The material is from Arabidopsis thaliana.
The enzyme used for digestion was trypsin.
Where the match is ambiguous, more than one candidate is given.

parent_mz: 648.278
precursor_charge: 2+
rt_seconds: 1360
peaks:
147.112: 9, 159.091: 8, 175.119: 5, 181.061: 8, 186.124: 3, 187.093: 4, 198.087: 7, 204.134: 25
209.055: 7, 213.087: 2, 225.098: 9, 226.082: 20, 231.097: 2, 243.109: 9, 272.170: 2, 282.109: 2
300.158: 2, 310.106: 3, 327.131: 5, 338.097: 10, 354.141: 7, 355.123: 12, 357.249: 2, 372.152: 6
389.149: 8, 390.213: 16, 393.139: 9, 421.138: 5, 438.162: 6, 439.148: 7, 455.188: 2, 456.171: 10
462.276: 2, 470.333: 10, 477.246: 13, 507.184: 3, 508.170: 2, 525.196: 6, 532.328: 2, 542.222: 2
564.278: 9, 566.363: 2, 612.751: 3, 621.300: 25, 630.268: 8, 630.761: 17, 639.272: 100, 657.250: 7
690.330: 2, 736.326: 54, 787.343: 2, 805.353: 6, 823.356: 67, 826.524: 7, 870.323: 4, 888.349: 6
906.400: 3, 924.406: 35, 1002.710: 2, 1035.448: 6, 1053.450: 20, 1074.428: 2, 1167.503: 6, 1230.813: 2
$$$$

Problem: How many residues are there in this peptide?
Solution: It has 12 residues.

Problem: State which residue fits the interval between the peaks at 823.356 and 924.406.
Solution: Spacing 101.050 -> threonine (T), residue mass 101.048.

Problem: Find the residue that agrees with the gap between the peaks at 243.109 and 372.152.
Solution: The gap equals 129.043 and corresponds to glutamate (E), which has a residue mass of 129.043.

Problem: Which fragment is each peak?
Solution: 147.112 -> y1, 159.091 -> immonium W, 186.124 -> y2-H2O, 204.134 -> y2, 213.087 -> internal-ET-H2O, 225.098 -> b2-H2O, 226.082 -> b2-NH3, 231.097 -> internal-ET, 243.109 -> b2, 354.141 -> b3-H2O, 355.123 -> b3-NH3, 372.152 -> b3, 390.213 -> y3, 455.188 -> b4-H2O, 456.171 -> b4-NH3, 477.246 -> y4, 542.222 -> b5-H2O, 564.278 -> y5, 621.300 -> y6, 639.272 -> parent-H2O(2+), 657.250 -> b6-H2O, 736.326 -> y7, 805.353 -> y8-H2O, 823.356 -> y8, 906.400 -> y9-H2O, 924.406 -> y9, 1035.448 -> y10-H2O, 1053.450 -> y10, 1167.503 -> y11

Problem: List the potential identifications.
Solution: QNETSN[+0.9840]GSSWGK
Match probability: 99%
Next best: none